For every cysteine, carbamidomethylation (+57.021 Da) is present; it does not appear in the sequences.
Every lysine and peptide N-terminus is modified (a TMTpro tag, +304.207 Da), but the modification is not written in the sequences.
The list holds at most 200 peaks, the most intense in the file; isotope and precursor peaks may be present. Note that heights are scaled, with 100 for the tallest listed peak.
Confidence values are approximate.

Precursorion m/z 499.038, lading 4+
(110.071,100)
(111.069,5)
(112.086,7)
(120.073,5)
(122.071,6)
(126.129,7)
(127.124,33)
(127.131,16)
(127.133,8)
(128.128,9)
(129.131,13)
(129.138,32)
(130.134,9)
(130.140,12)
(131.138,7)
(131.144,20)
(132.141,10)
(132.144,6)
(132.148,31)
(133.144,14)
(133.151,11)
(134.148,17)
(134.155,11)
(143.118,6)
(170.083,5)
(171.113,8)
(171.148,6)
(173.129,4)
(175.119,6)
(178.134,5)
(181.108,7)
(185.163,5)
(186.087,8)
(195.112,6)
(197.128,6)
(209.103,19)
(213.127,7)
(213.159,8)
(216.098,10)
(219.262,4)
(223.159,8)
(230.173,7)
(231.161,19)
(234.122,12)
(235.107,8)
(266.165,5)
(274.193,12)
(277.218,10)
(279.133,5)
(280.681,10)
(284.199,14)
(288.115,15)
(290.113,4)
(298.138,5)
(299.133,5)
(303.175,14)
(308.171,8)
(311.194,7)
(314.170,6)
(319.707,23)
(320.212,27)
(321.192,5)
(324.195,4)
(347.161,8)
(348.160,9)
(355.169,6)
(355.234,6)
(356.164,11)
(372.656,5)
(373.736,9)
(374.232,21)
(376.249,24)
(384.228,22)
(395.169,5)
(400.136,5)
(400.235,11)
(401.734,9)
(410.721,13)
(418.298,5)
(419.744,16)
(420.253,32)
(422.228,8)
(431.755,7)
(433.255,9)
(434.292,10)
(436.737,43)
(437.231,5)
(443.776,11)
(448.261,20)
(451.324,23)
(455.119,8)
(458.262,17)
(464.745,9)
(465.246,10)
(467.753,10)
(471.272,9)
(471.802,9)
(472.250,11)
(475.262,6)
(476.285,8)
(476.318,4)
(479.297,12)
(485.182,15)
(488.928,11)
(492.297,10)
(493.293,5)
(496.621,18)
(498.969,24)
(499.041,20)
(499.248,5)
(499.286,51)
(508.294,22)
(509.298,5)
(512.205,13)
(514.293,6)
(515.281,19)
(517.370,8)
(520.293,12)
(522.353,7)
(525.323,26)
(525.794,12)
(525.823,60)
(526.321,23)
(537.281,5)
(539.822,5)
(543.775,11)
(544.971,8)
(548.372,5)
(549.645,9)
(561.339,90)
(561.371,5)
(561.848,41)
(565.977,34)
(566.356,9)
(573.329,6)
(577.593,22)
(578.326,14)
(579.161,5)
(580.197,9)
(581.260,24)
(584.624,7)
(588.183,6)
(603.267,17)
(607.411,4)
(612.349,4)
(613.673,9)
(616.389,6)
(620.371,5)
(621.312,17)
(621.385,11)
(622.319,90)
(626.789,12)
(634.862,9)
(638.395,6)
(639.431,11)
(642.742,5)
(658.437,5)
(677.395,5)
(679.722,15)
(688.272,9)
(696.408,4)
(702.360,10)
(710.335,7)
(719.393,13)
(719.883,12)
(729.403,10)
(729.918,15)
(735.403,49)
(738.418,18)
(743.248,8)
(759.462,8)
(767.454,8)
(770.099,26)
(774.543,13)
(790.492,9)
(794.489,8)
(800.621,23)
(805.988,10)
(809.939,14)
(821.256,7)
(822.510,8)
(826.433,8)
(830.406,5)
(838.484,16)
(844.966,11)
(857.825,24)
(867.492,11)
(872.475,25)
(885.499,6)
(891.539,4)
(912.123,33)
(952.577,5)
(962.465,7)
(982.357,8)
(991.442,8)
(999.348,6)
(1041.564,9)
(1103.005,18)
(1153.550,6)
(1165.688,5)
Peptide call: AMDLHAVLAELPRPR
Chance of being right: 99%
Elemental formula: C82[13C]7H150N24[15N]2O23S
Theoretical neutral mass: 1992.1263 Da
Share of listed intensity explained: 40%
Backbone bonds with an ion: 11 of 14
From protein: Nuclear receptor-binding protein 2 (NRBP2, Q9NSY0)
Position in protein: 338-352
Observed mass: 1992.123 Da
Order not fixed by the main ion series: M2-D3, P12-P14
Peak assignments:
175.12 y1
525.32 y4
638.40 y5
319.71 y5²⁺
767.45 y6
384.23 y6²⁺
838.48 y7
419.74 y7²⁺
476.29 y8²⁺
525.82 y9²⁺
561.34 y10²⁺
420.25 y11³⁺
376.25 b1
622.32 b3
735.40 b4
872.48 b5
436.74 b5²⁺
472.25 b6²⁺
578.33 b8²⁺
508.29 y4-NH3
621.39 y5-NH3
311.19 y5-NH3²⁺
677.40 y12-H2O²⁺
479.30 a2
308.17 int HAV
314.17 int LAE
355.23 int AVLA
110.07 imm. H
112.09 imm. R-NH3
126.13 reporter
127.12 reporter
127.13 reporter
127.13 reporter
128.13 reporter
129.13 reporter
129.14 reporter
130.13 reporter
130.14 reporter
131.14 reporter
131.14 reporter
132.14 reporter
132.14 reporter
132.15 reporter
133.14 reporter
133.15 reporter
134.15 reporter
134.16 reporter
509.30 y4-NH3 iso1
526.32 y9²⁺ iso1

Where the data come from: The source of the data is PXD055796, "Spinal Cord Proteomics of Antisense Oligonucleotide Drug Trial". The sample derives from Homo sapiens. The sample: run type: fraction series; material: spinal cord tissue; extract: high-pH reversed-phase peptide fraction; fraction: 23. Digestion: trypsin. Instrument and fragmentation method: Orbitrap Astral, HCD.